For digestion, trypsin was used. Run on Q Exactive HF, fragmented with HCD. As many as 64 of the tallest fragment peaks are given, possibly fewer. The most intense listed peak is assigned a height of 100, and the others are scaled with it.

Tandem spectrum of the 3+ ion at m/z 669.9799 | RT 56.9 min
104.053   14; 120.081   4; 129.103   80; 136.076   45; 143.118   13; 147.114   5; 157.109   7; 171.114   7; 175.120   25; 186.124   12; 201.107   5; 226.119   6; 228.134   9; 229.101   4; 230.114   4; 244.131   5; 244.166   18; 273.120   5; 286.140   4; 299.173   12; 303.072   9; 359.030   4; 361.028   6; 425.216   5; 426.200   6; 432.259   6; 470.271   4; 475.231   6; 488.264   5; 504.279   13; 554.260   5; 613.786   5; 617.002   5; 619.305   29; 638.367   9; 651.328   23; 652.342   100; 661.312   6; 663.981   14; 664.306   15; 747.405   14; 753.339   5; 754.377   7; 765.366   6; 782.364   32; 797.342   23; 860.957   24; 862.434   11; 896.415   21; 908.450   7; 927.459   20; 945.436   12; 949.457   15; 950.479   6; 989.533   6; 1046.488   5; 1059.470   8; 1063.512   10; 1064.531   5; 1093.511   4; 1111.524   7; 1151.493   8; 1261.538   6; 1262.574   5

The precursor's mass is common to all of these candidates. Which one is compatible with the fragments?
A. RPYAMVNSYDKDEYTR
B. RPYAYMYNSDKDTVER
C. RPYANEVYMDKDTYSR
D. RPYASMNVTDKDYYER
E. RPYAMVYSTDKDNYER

B
The b and y ions that match come to 3 for A, 15 for B, 3 for C, 2 for D and 3 for E.

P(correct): 99%
Peak labels: {"104.053": "M immonium", "136.076": "Y immonium", "157.109": "y1-H2O", "175.120": "y1", "244.131": "y4-NH3 2+", "475.231": "y8 2+", "488.264": "b4", "504.279": "y4", "613.786": "y10 2+", "619.305": "y5", "651.328": "b5", "663.981": "p-H2O 3+", "664.306": "p-NH3 3+", "747.405": "y6", "754.377": "a6", "782.364": "b6", "862.434": "y7", "945.436": "b7", "949.457": "y8", "1046.488": "y9-NH3", "1059.470": "b8", "1063.512": "y9", "1261.538": "b10"}